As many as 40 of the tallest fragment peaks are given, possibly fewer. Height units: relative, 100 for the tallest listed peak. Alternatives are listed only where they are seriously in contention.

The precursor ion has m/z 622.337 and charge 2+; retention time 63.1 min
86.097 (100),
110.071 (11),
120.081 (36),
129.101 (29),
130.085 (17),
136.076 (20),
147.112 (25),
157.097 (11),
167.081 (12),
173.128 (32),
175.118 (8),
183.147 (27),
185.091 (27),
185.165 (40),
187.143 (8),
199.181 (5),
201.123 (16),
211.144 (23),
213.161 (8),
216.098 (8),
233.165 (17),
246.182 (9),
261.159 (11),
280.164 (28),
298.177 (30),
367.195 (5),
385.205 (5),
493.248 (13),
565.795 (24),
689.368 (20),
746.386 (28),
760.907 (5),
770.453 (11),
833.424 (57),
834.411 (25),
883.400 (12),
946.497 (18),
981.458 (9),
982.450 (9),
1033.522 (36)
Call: LPSISGPVSC(cam)VK (99%)
PTMs: carbamidomethylation on C10
Molecular formula: C54H94N14O17S
Calculated mass: 1242.6642 Da
Backbone bonds with an ion: 9 of 11
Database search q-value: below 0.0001
Organism: Saccharomyces cerevisiae
Measured neutral mass: 1242.659 Da
Residues the ladder does not order: P7-V8, S9-C10
Peak labels: 86.097 -> immonium L/I, 129.101 -> y1-H2O, 130.085 -> y1-NH3, 147.112 -> y1, 157.097 -> int(PS-CO), 167.081 -> int(PS-H2O), 173.128 -> int(SI-CO), 183.147 -> a2, 185.091 -> int(PS), 201.123 -> int(SI), 211.144 -> b2, 246.182 -> y2, 280.164 -> b3-H2O, 298.177 -> b3, 493.248 -> y4, 565.795 -> y11²⁺, 689.368 -> y6, 746.386 -> y7, 833.424 -> y8, 946.497 -> y9, 1033.522 -> y10

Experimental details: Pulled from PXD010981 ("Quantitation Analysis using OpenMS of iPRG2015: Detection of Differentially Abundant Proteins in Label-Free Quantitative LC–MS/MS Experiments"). The sample under study is from Saccharomyces cerevisiae. Recorded for this sample: strain: S288c (ATCC 204508); material: tryptic digest of whole cells with spiked-in protein digests; spike-in mixture: sample 1. Digestion protease: trypsin. MS/MS on Q Exactive, fragmentation by HCD.